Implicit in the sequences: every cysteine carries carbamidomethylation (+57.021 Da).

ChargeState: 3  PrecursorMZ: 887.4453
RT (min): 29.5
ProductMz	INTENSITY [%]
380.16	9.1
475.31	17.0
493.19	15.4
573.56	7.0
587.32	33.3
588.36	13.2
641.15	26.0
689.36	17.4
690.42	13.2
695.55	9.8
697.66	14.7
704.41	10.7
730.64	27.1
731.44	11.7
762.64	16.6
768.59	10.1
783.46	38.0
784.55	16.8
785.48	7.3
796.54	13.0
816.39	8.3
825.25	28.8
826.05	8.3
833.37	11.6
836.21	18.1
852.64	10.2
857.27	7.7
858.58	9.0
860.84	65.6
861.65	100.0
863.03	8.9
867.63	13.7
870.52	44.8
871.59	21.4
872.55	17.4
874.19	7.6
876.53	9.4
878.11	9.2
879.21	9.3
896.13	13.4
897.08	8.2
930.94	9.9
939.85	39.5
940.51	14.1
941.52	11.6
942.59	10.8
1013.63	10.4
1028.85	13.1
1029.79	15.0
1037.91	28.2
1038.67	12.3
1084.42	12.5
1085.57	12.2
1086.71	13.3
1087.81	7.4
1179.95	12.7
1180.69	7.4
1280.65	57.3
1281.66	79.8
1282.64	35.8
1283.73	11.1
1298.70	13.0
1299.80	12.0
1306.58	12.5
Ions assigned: 587.32 y5+ | 783.46 y7+ | 870.52 y8+ | 833.37 b8+ | 796.54 b18++ | 825.25 b19++ | 860.84 b20++ | 896.13 b21++ | 939.85 b22++ | 1037.91 b24++ | 730.64 b16-H2O++ | 588.36 y5+ 13C | 784.55 y7+ 13C | 871.59 y8+ 13C
Rank 1: FPASSFPVSATAAATAGGGAASPVPDAER, 0.90
Modified residues: none
Calculated monoisotopic mass: 2659.2878 Da
Bond coverage: 7 of 28
Precursor neutral mass: 2659.314 Da
Order not shown by the fragments: F1-V8, S9-G18, P23-V24, P25-R29

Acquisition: Sample: Leishmania infantum. Conditions of this sample: material: promastigote cells; genotype: 3xmyc-mCherry::CUL1 tagged; treatment: anti-myc pull-down, bait CUL1; extract: anti-myc immunoprecipitate, on-bead tryptic digest. The proteins had been digested by trypsin. The instrument in this experiment was LTQ Orbitrap Velos; ions were fragmented by CID. Fragments were measured at unit resolution, so match them within 0.5 m/z.